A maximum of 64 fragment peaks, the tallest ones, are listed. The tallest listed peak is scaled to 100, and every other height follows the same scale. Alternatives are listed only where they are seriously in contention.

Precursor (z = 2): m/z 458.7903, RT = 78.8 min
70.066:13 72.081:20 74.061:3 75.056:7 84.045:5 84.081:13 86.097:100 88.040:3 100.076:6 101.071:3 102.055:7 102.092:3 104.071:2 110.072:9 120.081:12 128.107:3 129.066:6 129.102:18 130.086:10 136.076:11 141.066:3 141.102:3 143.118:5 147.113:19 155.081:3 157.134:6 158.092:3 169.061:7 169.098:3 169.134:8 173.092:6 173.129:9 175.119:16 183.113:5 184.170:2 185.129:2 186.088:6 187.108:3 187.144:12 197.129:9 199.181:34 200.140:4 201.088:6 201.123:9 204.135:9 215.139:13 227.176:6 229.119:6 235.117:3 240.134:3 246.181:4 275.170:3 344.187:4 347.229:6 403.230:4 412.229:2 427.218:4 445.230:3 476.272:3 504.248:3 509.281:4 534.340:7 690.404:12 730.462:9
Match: LITIETVK, probability 0.95
Molecular formula: C42H77N9O13
Precursor error: +2.1 ppm
Share of listed intensity explained: 48%
Cleavages seen: 5 of 7
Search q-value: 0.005
Protein match: DUF7596 domain-containing protein (C01B10.11, Q3Y3Z9)
Protein positions: 75-82
Species: Caenorhabditis elegans
Neutral mass: 915.566 Da
Annotation:
70.066 13 none
72.081 20 V immonium
74.061 3 T immonium
75.056 7 none
84.045 5 E-H2O immonium
84.081 13 K-NH3 immonium
86.097 100 L/I immonium
88.040 3 none
100.076 6 none
101.071 3 none
102.055 7 E immonium
102.092 3 none
104.071 2 none
110.072 9 none
120.081 12 none
128.107 3 none
129.066 6 none
129.102 18 y1-H2O
130.086 10 y1-NH3
136.076 11 none
141.066 3 none
141.102 3 none
143.118 5 none
147.113 19 y1
155.081 3 none
157.134 6 none
158.092 3 none
169.061 7 none
169.098 3 none
169.134 8 none
173.092 6 none
173.129 9 none
175.119 16 none
183.113 5 none
184.170 2 none
185.129 2 none
186.088 6 none
187.108 3 none
187.144 12 none
197.129 9 none
199.181 34 a2
200.140 4 none
201.088 6 none
201.123 9 none
204.135 9 none
215.139 13 none
227.176 6 b2
229.119 6 none
235.117 3 none
240.134 3 none
246.181 4 y2
275.170 3 none
344.187 4 none
347.229 6 y3
403.230 4 none
412.229 2 none
427.218 4 none
445.230 3 internal TIET
476.272 3 y4
504.248 3 none
509.281 4 none
534.340 7 none
690.404 12 y6
730.462 9 none

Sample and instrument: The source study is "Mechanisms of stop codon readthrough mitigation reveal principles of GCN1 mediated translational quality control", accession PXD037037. Organisms in this study: Caenorhabditis elegans and Homo sapiens. Protein cleavage by trypsin. The spectra come from Q Exactive HF, and fragmentation was by HCD.